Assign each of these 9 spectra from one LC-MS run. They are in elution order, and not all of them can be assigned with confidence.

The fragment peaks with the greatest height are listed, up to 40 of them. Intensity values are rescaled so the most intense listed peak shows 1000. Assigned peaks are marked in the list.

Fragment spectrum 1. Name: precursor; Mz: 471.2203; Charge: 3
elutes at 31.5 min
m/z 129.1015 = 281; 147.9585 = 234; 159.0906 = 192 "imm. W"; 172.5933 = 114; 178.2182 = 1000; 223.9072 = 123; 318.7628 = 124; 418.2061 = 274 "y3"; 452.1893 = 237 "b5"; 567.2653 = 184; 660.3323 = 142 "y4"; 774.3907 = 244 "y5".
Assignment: HGEGAWNK[+114.0429]ENR, 90%
Residues whose order the peaks leave open: H1-A5, E9-R11

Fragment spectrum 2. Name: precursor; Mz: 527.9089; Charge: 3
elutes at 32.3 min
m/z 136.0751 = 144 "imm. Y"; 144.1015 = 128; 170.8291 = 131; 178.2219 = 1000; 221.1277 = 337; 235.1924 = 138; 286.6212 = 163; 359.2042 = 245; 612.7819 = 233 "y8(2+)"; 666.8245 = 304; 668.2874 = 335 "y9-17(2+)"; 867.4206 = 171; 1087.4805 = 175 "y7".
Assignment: TQQHYYDK[+114.0429]C[+57.0215]PK, 45% or TQQHYYDKC[+57.0215]PK[+114.0429], 15%

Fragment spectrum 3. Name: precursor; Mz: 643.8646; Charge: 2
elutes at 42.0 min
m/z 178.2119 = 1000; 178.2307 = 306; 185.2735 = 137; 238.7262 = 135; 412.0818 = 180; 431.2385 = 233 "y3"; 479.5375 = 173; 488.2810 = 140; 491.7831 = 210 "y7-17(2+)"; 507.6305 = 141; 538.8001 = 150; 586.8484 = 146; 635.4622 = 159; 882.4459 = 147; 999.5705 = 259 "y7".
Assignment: SSIQK[+114.0429]VVFHK, 60%

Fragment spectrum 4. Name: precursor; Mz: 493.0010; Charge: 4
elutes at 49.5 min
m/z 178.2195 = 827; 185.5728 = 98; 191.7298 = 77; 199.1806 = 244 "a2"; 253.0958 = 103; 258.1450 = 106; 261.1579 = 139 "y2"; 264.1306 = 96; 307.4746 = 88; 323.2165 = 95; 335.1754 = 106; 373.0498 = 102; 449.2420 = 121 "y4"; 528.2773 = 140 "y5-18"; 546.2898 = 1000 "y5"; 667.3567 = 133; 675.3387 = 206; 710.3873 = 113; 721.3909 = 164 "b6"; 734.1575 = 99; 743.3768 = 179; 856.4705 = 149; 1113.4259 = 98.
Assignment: ILDHLEVSC[+57.0215]NK[+114.0429]PSTNK, 90%
Residues whose order the peaks leave open: I1-E6, V7-K11, S13-T14, N15-K16

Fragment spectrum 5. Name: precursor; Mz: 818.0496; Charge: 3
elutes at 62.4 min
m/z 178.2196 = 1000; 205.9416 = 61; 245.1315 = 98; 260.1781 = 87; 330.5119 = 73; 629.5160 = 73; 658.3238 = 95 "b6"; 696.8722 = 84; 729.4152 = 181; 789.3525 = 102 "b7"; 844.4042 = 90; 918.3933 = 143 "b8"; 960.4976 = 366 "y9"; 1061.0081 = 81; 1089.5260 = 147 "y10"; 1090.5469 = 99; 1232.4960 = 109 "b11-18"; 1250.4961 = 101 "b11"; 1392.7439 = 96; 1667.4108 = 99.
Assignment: SGK[+114.0429]DGVMEMNSIEPAKETTTNV, 90%
Residues whose order the peaks leave open: S1-V6, M9-S11, P14-V22

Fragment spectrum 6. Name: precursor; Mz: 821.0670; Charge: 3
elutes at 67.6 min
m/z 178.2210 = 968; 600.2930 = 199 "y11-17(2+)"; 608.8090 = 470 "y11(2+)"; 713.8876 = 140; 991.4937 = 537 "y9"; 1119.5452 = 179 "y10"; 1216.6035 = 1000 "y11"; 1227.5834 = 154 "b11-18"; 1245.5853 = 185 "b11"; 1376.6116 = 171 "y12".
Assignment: DK[+114.0429]GGINLTATC[+57.0215]PQSELDAETVK, 60%

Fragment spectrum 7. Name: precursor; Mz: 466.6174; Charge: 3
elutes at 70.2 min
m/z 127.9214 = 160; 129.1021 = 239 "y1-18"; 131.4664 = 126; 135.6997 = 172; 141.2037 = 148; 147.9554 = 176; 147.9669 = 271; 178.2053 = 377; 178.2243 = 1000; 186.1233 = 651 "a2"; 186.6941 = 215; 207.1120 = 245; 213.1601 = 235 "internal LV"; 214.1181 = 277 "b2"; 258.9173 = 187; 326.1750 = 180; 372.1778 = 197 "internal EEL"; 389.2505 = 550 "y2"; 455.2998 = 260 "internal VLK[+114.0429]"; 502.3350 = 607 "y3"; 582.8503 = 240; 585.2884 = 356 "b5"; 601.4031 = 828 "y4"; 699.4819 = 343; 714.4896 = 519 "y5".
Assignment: NVEELVIVLK[+114.0429]K, 95%
Residues whose order the peaks leave open: N1-V2, E3-L5, K10-K11

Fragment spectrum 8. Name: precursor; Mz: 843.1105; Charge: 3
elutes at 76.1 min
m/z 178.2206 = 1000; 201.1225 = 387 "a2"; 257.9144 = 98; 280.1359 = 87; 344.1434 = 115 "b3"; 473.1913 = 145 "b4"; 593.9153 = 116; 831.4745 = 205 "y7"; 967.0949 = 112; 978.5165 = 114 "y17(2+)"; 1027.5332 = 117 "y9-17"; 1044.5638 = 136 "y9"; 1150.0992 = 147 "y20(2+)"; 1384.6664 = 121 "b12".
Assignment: DLDEVLQTHSVFVNVSK[+114.0429]GQVAK, 90%
Residues whose order the peaks leave open: D1-L2, L6-F12, N14-V15, S16-K22

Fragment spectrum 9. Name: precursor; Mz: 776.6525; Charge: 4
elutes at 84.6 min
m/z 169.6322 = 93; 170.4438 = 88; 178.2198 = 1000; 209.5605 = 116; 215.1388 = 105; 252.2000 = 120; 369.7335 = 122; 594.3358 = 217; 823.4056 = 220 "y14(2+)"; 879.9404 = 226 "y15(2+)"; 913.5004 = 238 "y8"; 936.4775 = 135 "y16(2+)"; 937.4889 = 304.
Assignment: GVLTTEK[+114.0429]QNFLLFDMTTHPLTNNNIK, 60%

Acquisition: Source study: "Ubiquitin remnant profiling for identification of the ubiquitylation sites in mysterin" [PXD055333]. organism=Homo sapiens. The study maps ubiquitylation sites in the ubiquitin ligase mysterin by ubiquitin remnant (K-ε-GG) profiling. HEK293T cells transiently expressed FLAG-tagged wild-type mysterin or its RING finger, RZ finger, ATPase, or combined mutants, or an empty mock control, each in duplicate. Sample details: strain: HEK293T; material: cells; genotype: mysterin RING finger and ATPase mutant (H4014N/K2426A/K2775A) overexpression; extract: K-ε-GG ubiquitin remnant peptide enrichment. Protease used: trypsin. Acquisition: HCD on Orbitrap Fusion Lumos.